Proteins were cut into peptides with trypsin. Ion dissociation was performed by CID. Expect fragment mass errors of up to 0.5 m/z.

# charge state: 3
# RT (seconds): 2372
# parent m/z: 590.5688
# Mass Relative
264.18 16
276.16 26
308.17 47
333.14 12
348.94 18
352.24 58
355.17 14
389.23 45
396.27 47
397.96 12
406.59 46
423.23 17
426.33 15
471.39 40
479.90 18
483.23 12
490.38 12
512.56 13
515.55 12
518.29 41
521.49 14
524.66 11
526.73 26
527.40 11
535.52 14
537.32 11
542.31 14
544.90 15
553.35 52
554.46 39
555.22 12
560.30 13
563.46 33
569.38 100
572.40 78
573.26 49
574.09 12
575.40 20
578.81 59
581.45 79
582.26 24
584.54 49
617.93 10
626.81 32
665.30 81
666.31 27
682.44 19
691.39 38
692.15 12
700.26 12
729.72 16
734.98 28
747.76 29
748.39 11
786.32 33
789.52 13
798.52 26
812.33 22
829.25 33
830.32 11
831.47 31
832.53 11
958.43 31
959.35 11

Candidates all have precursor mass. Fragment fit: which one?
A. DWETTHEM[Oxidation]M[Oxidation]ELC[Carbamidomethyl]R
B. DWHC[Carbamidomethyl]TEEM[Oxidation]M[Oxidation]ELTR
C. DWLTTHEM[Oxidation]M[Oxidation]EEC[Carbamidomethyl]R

Candidate B: DWHC[Carbamidomethyl]TEEM[Oxidation]M[Oxidation]ELTR. Tally of matched b and y ions: 3 for A, 19 for B and 3 for C.

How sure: 99%
Labelled peaks: 276.16 is y(2)+, 333.14 is y(5)++, 389.23 is y(3)+, 406.59 is y(6)++, 471.39 is y(7)++, 479.90 is b(7)++, 518.29 is y(4)+, 553.35 is b(8)++, 584.54 is parent-H2O+++, 626.81 is b(9)++, 665.30 is y(5)+, 691.39 is b(10)++, 700.26 is b(5)+, 734.98 is y(11)++, 747.76 is b(11)++, 798.52 is b(12)++, 812.33 is y(6)+, 829.25 is b(6)+, 830.32 is b(6)+ 13C, 958.43 is b(7)+, 959.35 is b(7)+ 13C